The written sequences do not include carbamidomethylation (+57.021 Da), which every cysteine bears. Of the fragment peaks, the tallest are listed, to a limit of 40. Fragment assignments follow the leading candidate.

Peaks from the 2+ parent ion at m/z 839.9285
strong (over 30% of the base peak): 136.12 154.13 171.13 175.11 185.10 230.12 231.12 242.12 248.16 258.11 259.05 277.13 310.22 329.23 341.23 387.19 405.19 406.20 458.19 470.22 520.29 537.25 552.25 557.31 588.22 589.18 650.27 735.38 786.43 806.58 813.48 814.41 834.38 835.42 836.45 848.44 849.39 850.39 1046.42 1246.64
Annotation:
- 310.22: y2
- 537.25: y4
- 650.27: y5
- 813.48: y6
- 258.11: b2-H2O
- 259.05: b2-NH3
- 329.23: b3-H2O
- 588.22: b6-H2O
- 248.16: a2
- 136.12: Y immonium
Potential peptides:
1. QFASGDFLYLQVYK, probability 90%
Modifications: none
Formula: C81H115N17O22
Calculated mass: 1677.8403 Da
Precursor error: +1.3 ppm
Explained intensity: 27%
Cleavages seen: 4 of 13
Protein match: Succinylglutamate desuccinylase/aspartoacylase (Tery_3439, Q10YZ2)
Position in protein: 12-25
Observed mass: 1677.842 Da

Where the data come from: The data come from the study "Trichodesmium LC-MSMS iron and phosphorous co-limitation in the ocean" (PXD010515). Sample source (organism): Trichodesmium erythraeum IMS101. Recorded for this sample: strain: IMS101. Proteolytic enzyme: trypsin. Instrument: Orbitrap Fusion. Fragment tolerance: 0.5 m/z.